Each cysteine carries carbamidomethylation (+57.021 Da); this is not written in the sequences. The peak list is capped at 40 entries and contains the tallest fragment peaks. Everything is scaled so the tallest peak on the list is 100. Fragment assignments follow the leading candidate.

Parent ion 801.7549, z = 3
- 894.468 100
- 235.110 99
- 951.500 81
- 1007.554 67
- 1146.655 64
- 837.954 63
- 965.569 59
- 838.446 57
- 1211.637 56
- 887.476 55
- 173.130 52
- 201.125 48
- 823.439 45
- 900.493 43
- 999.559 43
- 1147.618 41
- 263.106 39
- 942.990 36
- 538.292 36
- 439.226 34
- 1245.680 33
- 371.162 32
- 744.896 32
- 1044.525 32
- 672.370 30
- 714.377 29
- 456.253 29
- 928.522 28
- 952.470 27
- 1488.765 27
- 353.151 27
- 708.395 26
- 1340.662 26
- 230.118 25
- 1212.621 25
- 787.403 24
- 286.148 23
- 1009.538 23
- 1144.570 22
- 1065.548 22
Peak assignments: 672.370 (y6); 787.403 (y7 +D); 900.493 (y8 +I); 999.559 (y9 +V); 1245.680 (y11 +VF); 1488.765 (y13 +NE); 744.896 (y13(2+)); 887.476 (y15(2+) +VW); 951.500 (y16(2+) +Q); 942.990 (y16-NH3(2+)); 371.162 (b4-H2O)
Possible identities:
  ETTGIQVWNEVFVIDRPNGTK [0.90]
Modified residues: none
Theoretical neutral mass: 2402.2230 Da
Precursor error: +8.3 ppm
Share of listed intensity explained: 26%
Backbone bonds with an ion: 8 of 20
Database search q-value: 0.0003
Protein: Atlastin-2 (ATL2, Q8NHH9)
Protein positions: 146-166
Protein's organism: Homo sapiens

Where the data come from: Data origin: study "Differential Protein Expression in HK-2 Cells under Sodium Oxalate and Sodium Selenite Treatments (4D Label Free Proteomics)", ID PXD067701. The sample was sourced from Homo sapiens. Proteolysis was carried out with trypsin. Fragmentation by HCD; spectra measured on Q Exactive.